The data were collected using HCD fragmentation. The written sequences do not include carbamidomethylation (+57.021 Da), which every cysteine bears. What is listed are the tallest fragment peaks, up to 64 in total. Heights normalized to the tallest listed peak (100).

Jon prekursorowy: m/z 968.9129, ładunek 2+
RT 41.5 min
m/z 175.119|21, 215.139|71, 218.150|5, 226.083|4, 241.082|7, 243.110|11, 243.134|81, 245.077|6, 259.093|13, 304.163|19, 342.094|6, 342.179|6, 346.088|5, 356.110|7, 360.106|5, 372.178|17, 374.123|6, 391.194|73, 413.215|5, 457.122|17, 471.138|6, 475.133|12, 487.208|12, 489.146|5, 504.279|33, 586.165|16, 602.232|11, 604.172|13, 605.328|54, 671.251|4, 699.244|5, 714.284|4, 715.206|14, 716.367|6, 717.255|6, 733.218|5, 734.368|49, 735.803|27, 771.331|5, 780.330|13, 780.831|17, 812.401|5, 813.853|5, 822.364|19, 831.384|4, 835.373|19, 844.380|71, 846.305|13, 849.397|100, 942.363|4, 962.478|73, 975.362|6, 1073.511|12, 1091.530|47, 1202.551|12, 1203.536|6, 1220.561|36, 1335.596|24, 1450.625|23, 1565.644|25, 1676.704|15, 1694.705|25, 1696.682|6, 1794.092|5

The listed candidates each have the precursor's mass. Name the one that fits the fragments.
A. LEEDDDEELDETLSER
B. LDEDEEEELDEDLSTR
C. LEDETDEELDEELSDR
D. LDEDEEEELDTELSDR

LEEDDDEELDETLSER, listed as A.

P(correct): 0.99
Fragment matches: 849.40 y7 | 243.13 b2 | 962.48 y8 | 391.19 y3 | 215.14 a2 | 605.33 y5 | 734.37 y6 | 1091.53 y9 | 1220.56 y10 | 504.28 y4 | 1694.71 y14 | 1565.64 y13 | 1335.60 y11 | 1450.63 y12 | 175.12 y1 | 304.16 y2 | 372.18 b3 | 1676.70 y14-H2O | 259.09 internal-EE | 846.31 b7 | 1202.55 y10-H2O | 475.13 internal-EDDD | 1073.51 y9-H2O | 487.21 b4 | 602.23 b5 | 356.11 internal-EED-H2O | 241.08 internal-EE-H2O | 1203.54 y10-NH3 | 975.36 b8 | 374.12 internal-EED | 717.26 b6 | 245.08 internal-ED | 716.37 y6-H2O | 342.09 internal-EDD-H2O | 489.15 internal-EEDD | 699.24 b6-H2O | 346.09 internal-DDD | 360.11 internal-EDD | 831.38 y7-H2O